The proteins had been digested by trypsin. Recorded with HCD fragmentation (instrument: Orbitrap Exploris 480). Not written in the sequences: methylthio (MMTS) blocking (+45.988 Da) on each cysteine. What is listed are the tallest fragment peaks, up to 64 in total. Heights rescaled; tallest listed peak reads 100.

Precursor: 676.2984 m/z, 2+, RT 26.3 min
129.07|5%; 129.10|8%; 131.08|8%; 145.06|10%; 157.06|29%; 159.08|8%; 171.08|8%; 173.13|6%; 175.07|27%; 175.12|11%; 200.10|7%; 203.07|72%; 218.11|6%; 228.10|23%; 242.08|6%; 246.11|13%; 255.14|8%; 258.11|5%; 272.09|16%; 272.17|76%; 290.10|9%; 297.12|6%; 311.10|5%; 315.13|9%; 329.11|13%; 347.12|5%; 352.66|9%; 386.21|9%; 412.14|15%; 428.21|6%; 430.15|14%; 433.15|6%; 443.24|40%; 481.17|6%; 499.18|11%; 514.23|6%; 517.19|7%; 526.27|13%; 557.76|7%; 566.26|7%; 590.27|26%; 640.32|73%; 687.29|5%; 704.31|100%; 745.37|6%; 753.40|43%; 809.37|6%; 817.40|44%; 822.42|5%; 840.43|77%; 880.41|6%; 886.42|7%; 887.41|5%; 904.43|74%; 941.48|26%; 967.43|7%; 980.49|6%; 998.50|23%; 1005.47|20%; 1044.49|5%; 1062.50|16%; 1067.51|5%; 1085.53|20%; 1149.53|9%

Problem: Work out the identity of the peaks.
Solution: 175.12 y1; 272.17 y2; 386.21 y3; 443.24 y4; 590.27 y5; 704.31 y6; 352.66 y6^2; 817.40 y7; 904.43 y8; 1005.47 y9; 1062.50 y10; 1149.53 y11; 203.07 b2; 290.10 b3; 347.12 b4; 255.14 y2-NH3; 526.27 y5-CH4SO; 640.32 y6-CH4SO; 687.29 y6-NH3; 753.40 y7-CH4SO; 840.43 y8-CH4SO; 886.42 y8-H2O; 887.41 y8-NH3; 941.48 y9-CH4SO; 998.50 y10-CH4SO; 1044.49 y10-H2O; 1085.53 y11-CH4SO; 566.26 y11-H2O^2; 272.09 b3-H2O; 329.11 b4-H2O; 430.15 b5-H2O; 517.19 b6-H2O; 175.07 a2; 131.08 int. GT-CO; 145.06 int. SG; 159.08 int. GT; 228.10 int. SGT-H2O; 246.11 int. SGT; 433.15 int. NM(+15.99)GN

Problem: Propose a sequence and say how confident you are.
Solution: SDSGTSLNM(+15.99)GNPR
Match confidence: 99%

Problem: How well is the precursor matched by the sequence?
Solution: The error is -0.8 ppm, given a calculated m/z of 676.2990.

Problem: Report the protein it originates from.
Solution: Protein SPIRAL1-like 1 (Mp_4g11160, A0AAF6B8Q2), residues 74 to 86.

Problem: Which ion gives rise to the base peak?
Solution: The signal at m/z 704.31 corresponds to y6, namely the last 6 residues (NMGNPR), charge 1+.

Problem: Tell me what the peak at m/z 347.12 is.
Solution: The ion at m/z 347.12 is b4, corresponding to the first 4 residues (SDSG), charge 1+.